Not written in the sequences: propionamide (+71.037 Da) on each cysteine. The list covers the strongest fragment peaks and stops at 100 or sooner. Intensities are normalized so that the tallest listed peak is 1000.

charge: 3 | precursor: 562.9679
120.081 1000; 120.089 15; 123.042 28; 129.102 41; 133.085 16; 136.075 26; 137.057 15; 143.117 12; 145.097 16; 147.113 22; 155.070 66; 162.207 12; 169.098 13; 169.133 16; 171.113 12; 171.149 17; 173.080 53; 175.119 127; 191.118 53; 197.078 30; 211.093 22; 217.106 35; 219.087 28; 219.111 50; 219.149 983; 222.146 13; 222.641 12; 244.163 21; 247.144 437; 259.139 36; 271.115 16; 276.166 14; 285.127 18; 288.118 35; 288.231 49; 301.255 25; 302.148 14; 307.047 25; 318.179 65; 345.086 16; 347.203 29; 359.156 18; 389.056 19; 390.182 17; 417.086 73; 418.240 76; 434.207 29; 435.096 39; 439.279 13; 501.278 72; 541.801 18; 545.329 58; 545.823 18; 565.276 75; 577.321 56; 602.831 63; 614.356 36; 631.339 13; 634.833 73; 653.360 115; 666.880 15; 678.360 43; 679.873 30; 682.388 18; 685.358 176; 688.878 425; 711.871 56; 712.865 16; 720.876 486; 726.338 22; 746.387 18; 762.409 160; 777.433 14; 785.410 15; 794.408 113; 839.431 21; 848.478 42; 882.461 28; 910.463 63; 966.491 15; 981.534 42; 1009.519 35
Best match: no peptide assigned

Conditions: Protease used: trypsin. Method used for fragmentation: HCD.